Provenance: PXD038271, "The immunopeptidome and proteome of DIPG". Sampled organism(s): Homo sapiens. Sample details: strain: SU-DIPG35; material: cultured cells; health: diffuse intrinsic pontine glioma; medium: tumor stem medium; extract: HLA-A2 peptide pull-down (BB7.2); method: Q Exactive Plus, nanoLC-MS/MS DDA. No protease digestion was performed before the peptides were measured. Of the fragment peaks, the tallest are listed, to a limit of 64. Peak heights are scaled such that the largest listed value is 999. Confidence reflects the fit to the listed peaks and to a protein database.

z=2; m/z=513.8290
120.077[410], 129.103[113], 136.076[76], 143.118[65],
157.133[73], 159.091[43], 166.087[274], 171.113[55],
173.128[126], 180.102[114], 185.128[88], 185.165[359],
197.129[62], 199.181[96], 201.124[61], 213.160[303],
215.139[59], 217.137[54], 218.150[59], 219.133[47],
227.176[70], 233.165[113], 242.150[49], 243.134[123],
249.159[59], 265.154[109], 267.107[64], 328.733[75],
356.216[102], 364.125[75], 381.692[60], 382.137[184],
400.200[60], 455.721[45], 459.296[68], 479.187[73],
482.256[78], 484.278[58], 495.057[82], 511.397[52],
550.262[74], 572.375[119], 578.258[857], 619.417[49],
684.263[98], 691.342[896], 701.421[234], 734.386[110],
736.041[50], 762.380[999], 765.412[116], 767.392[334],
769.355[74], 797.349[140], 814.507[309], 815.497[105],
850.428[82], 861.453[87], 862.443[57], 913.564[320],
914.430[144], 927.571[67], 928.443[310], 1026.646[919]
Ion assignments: 218.150 (y2 +KA), 459.296 (y4 +LQ), 572.375 (y5 +I), 701.421 (y6 +E), 814.507 (y7 +I), 213.160 (b2 +VL), 201.124 (y2-NH3), 185.165 (a2)
Ranked matches:
  VLIEILQKA [90%]
Molecular formula: C48H87N11O13; Matched intensity: 14%; Cleavages seen: 5 of 8; Residues the ladder does not order: V1-L2, L6-Q7, K8-A9
Likely interfering peptide: HEDPVIAVF, 2+, precursor 513.76. Ions: 166.087 (y1), 265.154 (y2), 267.107 (b2), 382.137 (b3), 479.187 (b4), 578.258 (b5), 691.342 (b6), 762.380 (b7), 861.453 (b8)